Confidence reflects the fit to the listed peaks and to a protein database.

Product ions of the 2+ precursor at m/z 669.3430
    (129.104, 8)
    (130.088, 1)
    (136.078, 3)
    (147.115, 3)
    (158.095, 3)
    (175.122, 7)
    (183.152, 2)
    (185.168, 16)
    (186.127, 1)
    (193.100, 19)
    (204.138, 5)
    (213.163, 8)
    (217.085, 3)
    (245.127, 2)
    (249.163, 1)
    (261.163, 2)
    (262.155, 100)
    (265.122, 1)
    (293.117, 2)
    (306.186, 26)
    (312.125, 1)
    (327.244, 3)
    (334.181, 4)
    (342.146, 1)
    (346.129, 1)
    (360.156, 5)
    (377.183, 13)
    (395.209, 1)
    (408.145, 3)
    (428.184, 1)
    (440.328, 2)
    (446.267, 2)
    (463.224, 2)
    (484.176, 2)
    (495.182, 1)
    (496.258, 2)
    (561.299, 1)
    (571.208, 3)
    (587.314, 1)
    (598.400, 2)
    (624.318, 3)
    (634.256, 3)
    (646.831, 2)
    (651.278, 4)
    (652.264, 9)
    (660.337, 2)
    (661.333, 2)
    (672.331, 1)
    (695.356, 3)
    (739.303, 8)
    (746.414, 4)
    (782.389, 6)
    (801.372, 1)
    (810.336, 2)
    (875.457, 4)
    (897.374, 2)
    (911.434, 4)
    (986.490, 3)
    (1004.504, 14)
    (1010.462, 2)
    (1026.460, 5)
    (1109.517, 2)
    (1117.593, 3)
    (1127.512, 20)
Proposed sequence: [+57.0215]-YIEEGKDLEGK
Match probability: 0.85
Next best: other, probability 0.15
PTMs: carbamidomethylation on the N-terminus
Chemical formula: C58H92N14O22
Error: +15.2 ppm
Bond coverage: 8 of 10
Precursor neutral mass: 1336.671 Da
Stretches of unproven order: G5-K6, L8-E9
Ions assigned: 129.104 -> y1-H2O+, 130.088 -> y1-NH3+, 136.078 -> imm. Y, 147.115 -> y1+, 186.127 -> y2-H2O+, 193.100 -> a1+, 204.138 -> y2+, 306.186 -> a2+, 334.181 -> b2+, 446.267 -> y4+, 463.224 -> b3+, 561.299 -> y5+, 660.337 -> parent-H2O++, 746.414 -> y7+, 875.457 -> y8+, 986.490 -> y9-H2O+, 1004.504 -> y9+, 1117.593 -> y10+

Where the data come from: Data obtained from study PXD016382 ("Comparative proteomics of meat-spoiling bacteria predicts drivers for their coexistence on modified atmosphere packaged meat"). Sample details: material: bacterial cells; medium: meat simulation medium; time: exponential growth phase. The protease used was trypsin. Instrument: Q Exactive HF-X, HCD.